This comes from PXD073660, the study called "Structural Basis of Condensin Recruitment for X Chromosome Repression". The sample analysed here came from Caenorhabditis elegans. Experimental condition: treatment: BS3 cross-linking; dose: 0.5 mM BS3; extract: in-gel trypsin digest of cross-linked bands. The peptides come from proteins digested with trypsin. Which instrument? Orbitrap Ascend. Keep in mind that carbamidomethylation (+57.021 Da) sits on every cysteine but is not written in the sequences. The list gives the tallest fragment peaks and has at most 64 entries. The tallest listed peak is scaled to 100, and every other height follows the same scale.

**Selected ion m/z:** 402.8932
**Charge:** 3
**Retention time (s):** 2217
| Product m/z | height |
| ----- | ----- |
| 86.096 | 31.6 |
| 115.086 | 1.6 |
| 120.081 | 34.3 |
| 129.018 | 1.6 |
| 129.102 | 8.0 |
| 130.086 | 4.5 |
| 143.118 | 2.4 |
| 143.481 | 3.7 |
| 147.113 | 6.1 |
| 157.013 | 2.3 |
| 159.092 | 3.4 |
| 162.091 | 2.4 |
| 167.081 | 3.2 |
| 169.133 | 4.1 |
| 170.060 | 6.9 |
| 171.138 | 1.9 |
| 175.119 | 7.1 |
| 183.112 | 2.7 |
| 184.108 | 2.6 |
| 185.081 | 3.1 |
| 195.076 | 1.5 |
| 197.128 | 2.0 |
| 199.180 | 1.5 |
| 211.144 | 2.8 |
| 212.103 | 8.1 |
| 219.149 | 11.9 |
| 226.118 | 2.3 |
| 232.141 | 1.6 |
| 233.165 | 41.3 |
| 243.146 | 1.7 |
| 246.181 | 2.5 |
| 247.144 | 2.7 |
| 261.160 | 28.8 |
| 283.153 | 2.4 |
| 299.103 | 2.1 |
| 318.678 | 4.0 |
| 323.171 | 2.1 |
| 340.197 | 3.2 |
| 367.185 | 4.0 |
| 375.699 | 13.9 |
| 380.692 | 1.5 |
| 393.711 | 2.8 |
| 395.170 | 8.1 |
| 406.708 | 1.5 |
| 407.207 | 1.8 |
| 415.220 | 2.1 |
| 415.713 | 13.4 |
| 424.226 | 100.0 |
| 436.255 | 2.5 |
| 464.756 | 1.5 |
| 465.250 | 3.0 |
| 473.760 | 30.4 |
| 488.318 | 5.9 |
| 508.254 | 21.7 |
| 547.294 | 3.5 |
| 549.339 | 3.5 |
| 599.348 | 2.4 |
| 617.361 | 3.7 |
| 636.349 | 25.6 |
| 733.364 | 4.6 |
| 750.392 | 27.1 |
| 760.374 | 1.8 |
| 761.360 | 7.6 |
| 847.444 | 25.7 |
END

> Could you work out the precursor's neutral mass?
1205.658 Da, from (m/z − 1.00728) × 3.

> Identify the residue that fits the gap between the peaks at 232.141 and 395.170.
The gap is 163.029, which matches methionine (M) with dioxidation, residue mass 163.030.

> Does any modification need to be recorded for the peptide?
Yes. On the peptide: dioxidation on M8.

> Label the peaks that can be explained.
mz,ion
175.119,y1 +R
232.141,y2 +G
395.170,y3 +M(diox)
508.254,y4 +L
636.349,y5 +K
318.678,y5 2+
750.392,y6 +N
375.699,y6 2+
847.444,y7 +P
424.226,y7 2+
283.153,y7 3+
473.760,y8 2+ +V
547.294,y9 2+ +F
261.160,b2 +LF
733.364,y6-NH3
367.185,y6-NH3 2+
415.713,y7-NH3 2+
465.250,y8-NH3 2+
243.146,b2-H2O
233.165,a2
169.133,internal VP-CO
184.108,internal PN-CO
197.128,internal VP
212.103,internal PN
219.149,internal FV-CO
247.144,internal FV
340.197,internal PNK
86.096,imm L/I
120.081,imm F

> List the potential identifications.
LFVPNKLM(diox)GR
Assignment confidence: probable, 90%
Could also be: none